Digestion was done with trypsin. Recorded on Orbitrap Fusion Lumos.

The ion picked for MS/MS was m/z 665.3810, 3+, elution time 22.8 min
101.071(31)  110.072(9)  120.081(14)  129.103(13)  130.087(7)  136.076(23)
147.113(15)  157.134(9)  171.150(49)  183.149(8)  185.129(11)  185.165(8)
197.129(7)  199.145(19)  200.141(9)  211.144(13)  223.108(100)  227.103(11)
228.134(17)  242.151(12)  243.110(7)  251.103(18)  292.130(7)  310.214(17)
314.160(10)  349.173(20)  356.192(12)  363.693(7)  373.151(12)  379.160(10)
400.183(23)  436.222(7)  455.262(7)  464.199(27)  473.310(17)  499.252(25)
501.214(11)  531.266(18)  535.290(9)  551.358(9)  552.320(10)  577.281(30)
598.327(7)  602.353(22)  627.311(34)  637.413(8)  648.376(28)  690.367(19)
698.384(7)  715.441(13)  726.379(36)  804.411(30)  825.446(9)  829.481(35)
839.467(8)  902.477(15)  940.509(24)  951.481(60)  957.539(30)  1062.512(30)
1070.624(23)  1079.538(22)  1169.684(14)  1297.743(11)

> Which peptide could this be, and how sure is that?
VVPSSQVQVIQNLEGGLVK - 99%

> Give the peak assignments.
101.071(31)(imm. Q)  110.072(9)(none)  120.081(14)(none)  129.103(13)(y_1-H2O)  130.087(7)(y_1-NH3)  136.076(23)(none)
147.113(15)(y_1)  157.134(9)(none)  171.150(49)(a_2)  183.149(8)(none)  185.129(11)(none)  185.165(8)(none)
197.129(7)(none)  199.145(19)(b_2)  200.141(9)(none)  211.144(13)(none)  223.108(100)(none)  227.103(11)(none)
228.134(17)(internal GGL)  242.151(12)(none)  243.110(7)(none)  251.103(18)(none)  292.130(7)(none)  310.214(17)(none)
314.160(10)(none)  349.173(20)(none)  356.192(12)(internal QVQ)  363.693(7)(none)  373.151(12)(none)  379.160(10)(none)
400.183(23)(internal PSSQ)  436.222(7)(none)  455.262(7)(internal QVQV)  464.199(27)(none)  473.310(17)(y_5)  499.252(25)(internal PSSQV)
501.214(11)(none)  531.266(18)(none)  535.290(9)(none)  551.358(9)(none)  552.320(10)(none)  577.281(30)(none)
598.327(7)(b_6)  602.353(22)(y_6)  627.311(34)(internal PSSQVQ)  637.413(8)(none)  648.376(28)(none)  690.367(19)(none)
698.384(7)(none)  715.441(13)(y_7)  726.379(36)(none)  804.411(30)(none)  825.446(9)(b_8)  829.481(35)(y_8)
839.467(8)(none)  902.477(15)(none)  940.509(24)(y_9-NH3)  951.481(60)(none)  957.539(30)(y_9)  1062.512(30)(none)
1070.624(23)(y_10)  1079.538(22)(none)  1169.684(14)(y_11)  1297.743(11)(y_12)

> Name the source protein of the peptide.
Membrane fusion protein (MFP) family protein (VC_A1080, Q9KKM3), residues 83 to 101.

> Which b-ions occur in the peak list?
b2, b6 and b8.

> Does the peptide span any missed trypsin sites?
None.

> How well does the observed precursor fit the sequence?
Since the calculated m/z is 665.3809, the error works out to +0.2 ppm.